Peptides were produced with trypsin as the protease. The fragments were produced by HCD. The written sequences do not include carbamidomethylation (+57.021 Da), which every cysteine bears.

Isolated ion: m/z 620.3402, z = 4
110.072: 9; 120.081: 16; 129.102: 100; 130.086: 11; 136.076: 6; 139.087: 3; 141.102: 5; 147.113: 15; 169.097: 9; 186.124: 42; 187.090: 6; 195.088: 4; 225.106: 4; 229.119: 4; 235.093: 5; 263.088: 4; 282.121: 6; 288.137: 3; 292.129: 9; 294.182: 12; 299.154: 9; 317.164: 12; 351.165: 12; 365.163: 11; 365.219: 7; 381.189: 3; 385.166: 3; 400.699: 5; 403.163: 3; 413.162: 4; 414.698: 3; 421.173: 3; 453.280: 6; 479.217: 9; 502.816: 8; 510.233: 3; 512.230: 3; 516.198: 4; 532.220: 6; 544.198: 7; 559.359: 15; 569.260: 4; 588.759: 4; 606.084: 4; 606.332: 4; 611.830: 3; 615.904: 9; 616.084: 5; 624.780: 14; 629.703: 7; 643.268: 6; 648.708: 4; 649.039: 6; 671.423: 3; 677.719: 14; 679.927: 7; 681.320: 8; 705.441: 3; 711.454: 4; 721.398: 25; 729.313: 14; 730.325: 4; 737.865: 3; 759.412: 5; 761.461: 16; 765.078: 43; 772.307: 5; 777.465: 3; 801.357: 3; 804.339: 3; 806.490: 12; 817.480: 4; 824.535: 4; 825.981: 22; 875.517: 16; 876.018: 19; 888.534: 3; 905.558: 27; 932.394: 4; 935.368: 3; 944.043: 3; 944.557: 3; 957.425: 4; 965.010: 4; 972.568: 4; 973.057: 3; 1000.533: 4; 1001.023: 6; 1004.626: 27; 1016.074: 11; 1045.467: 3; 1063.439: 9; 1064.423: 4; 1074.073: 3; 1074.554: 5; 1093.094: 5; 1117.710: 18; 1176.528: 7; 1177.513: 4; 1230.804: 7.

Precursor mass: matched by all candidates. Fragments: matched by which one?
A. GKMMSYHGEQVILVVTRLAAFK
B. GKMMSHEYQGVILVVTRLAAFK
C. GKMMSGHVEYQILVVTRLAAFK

Result: C, GKMMSGHVEYQILVVTRLAAFK.

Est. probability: 99%
Fragment ions: {"Imm-H": 110.072, "Imm-F": 120.081, "y1-18": 129.102, "y1-17": 130.086, "Imm-Y": 136.076, "y1": 147.113, "b2-17": 169.097, "b2": 186.124, "int. GH": 195.088, "int. VE": 229.119, "int. MM-28": 235.093, "int. MM": 263.088, "int. SGH": 282.121, "int. YQ": 292.129, "y2": 294.182, "b3-18": 299.154, "b3": 317.164, "b7^2": 365.163, "y3": 365.219, "int. SGHV": 381.189, "int. EYQ-18": 403.163, "int. MSGH": 413.162, "b8^2": 414.698, "int. EYQ": 421.173, "y8^2": 453.280, "b9^2": 479.217, "y9^2": 502.816, "y10^2": 559.359, "y21^4": 606.084, "y21^4 13C": 606.332, "y11^2": 615.904, "prec-17^4": 616.084, "b11^2": 624.780, "y16^3": 629.703, "y17^3": 648.708, "y17^3 13C": 649.039, "y12-17^2": 671.423, "y18^3": 677.719, "y12^2": 679.927, "b12^2": 681.320, "y6": 705.441, "y19^3": 721.398, "b7": 729.313, "b13^2": 737.865, "y13^2": 761.461, "y20^3": 765.078, "y7": 806.490, "y14^2": 825.981, "y15^2": 875.517, "y15^2 13C": 876.018, "y8-17": 888.534, "y8": 905.558, "y16^2": 944.043, "b9": 957.425, "y17^2": 972.568, "y9": 1004.626, "y18^2": 1016.074, "b20^2": 1093.094, "y10": 1117.710, "y11": 1230.804}